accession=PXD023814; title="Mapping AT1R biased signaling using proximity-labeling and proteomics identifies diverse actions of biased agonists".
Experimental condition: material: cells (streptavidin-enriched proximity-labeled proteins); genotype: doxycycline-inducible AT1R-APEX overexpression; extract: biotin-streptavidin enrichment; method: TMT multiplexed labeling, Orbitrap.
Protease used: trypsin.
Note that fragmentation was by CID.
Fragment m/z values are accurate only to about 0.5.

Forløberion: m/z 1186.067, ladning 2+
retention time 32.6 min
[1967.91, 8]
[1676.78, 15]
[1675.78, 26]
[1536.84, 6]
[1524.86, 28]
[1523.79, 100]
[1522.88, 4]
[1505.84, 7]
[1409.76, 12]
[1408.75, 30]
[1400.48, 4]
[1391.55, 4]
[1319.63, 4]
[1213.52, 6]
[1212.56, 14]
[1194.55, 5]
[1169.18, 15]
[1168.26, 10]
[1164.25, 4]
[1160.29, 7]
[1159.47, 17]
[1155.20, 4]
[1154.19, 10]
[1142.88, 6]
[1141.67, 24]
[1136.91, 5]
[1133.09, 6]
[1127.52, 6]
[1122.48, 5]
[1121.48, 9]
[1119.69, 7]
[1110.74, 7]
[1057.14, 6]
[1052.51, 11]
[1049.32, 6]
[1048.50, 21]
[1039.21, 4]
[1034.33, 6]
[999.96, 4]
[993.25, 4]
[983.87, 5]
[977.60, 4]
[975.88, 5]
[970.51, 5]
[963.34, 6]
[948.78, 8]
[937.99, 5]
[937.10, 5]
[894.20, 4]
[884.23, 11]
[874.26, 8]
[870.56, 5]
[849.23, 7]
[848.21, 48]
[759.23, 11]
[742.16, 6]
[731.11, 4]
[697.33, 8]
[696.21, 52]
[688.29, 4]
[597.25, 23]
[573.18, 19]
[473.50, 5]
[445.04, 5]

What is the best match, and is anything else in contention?
[TMT6plex]-HTEVPTGTC[Carbamidomethyl]PVDPFEAQWA
Assignment confidence: 0.99

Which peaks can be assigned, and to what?
597.25 is b3, 696.21 is b4, 697.33 is b4 M+1, 848.21 is y7, 849.23 is y7 M+1, 963.34 is y8, 1034.33 is b8-H2O, 1048.50 is b17²⁺, 1052.51 is b8, 1141.67 is b18²⁺ or y10-H2O, 1159.47 is y10, 1160.29 is y10 M+1, 1194.55 is b9-H2O, 1212.56 is b9, 1213.52 is b9 M+1, 1319.63 is y11, 1408.75 is b11, 1409.76 is b11 M+1, 1505.84 is b12-H2O, 1523.79 is b12, 1524.86 is b12 M+1, 1675.78 is y15, 1676.78 is y15 M+1, 1967.91 is b16

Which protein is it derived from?
Protein numb homolog (NUMB, P49757), residues 603 to 621.

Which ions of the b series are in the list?
b3, b4, b8, b9, b11, b12, b16 and b17.

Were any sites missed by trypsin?
No, none.

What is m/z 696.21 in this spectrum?
For m/z 696.21, the assignment is b4: the first 4 residues (HTEV), charge 1+.